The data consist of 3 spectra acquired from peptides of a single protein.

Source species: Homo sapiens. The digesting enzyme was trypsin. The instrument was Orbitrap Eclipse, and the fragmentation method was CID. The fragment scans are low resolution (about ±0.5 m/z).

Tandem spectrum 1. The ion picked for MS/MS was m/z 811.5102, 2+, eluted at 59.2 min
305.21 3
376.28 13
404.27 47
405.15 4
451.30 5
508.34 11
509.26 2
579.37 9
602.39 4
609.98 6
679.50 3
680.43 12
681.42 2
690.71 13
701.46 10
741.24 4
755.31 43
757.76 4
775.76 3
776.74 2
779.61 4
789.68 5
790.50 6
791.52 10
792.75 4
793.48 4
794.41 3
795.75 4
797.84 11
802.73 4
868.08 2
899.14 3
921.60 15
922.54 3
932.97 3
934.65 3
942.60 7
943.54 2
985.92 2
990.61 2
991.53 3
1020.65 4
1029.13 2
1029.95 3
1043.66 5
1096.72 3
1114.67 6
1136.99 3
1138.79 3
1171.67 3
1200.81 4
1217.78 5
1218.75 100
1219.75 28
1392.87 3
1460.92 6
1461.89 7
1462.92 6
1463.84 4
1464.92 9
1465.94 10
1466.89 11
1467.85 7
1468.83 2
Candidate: (+304.21)-VPTVLQTAGK(+304.21), 99%
Matched peaks: 451.30: y1 +K(+304.21); 508.34: y2 +G; 579.37: y3 +A; 680.43: y4 +T; 921.60: y6 +LQ; 1020.65: y7 +V; 1218.75: y9 +PT; 609.98: y9++; 404.27: b1 +(+304.21)-V; 602.39: b3 +PT; 701.46: b4 +V; 942.60: b6 +LQ; 1043.66: b7 +T; 1114.67: b8 +A; 1171.67: b9 +G; 790.50: y5-H2O; 791.52: y5-NH3; 1200.81: y9-H2O; 1096.72: b8-H2O; 376.28: a1; 405.15: b1 iso1; 509.26: y2 iso1; 681.42: y4 iso1; 922.54: y6 iso1; 943.54: b6 iso1; 1219.75: y9 iso1

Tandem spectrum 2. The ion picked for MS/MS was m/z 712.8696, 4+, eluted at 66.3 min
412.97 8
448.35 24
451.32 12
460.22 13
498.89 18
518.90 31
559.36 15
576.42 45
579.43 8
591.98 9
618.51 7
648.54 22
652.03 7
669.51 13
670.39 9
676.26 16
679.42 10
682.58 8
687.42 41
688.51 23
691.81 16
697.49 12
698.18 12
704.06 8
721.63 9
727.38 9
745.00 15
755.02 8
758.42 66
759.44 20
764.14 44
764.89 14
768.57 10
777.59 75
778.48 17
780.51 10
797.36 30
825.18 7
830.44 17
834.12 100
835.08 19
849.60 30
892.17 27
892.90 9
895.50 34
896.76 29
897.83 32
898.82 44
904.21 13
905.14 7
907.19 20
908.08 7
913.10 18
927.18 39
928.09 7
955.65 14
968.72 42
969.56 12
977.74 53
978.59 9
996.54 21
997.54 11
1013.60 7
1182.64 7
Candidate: (+304.21)-IYSRPDDSVSELWTHAQVVGER, 99%
Matched peaks: 460.22: y4; 559.36: y5 +V; 687.42: y6 +Q; 758.42: y7 +A; 895.50: y8 +H; 448.35: y8++; 996.54: y9 +T; 1182.64: y10 +W; 591.98: y10++; 648.54: y11++ +L; 849.60: y15++; 907.19: y16++ +D; 412.97: b4++; 518.90: b6++ +PD; 576.42: b7++ +D; 777.59: b11++; 834.12: b12++ +L; 927.18: b13++ +W; 977.74: b14++ +T; 764.14: b17+++ +HAQ; 830.44: b19+++ +VV; 768.57: b11-H2O++; 825.18: b12-H2O++; 968.72: b14-H2O++; 498.89: y9++ or y13-H2O+++; 669.51: b9++ or y6-H2O; 688.51: y6 iso1; 759.44: y7 iso1; 997.54: y9 iso1

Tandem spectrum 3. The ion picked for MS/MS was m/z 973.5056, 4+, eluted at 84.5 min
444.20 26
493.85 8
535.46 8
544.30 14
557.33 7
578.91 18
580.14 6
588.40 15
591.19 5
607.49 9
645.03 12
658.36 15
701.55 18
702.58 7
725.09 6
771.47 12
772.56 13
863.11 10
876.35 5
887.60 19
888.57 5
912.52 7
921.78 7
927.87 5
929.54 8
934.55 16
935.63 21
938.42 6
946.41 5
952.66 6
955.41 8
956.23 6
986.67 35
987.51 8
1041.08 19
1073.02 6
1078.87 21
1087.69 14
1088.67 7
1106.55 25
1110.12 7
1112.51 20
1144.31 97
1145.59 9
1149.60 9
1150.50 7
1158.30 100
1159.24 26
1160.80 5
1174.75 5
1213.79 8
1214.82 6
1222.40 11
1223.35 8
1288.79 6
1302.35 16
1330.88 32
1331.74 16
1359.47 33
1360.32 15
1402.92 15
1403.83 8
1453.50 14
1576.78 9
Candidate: (+304.21)-ALVIGEVTSGGC(+57.02)QPPQTYHVDDTNLYLTIPTAR, 99%
Matched peaks: 444.20: y4; 557.33: y5 +I; 658.36: y6 +T; 771.47: y7 +L; 934.55: y8 +Y; 946.41: y16++; 1158.30: y20++; 772.56: y20+++; 1222.40: y21++ +Q; 1302.35: y22++ +C(+57.02); 1330.88: y23++ +G; 1359.47: y24++ +G; 1402.92: y25++ +S; 935.63: y25+++; 1453.50: y26++ +T; 588.40: b3 +(+304.21)-ALV; 701.55: b4 +I; 887.60: b6 +GE; 986.67: b7 +V; 493.85: b7++; 1087.69: b8 +T; 1174.75: b9 +S; 1288.79: b11 +GG; 645.03: b11++; 1576.78: b13 +C(+57.02)Q; 1213.79: b10-H2O or y21-NH3++; 702.58: b4 iso1; 888.57: b6 iso1; 987.51: b7 iso1; 1088.67: b8 iso1

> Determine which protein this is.
Retinol-binding protein 3 (RBP3, P10745).

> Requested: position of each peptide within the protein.
VPTVLQTAGK (937-946), IYSRPDDSVSELWTHAQVVGER (1111-1132), ALVIGEVTSGGCQPPQTYHVDDTNLYLTIPTAR (1164-1196).

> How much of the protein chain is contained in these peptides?
Covered: 65 of 1247 residues = 5%.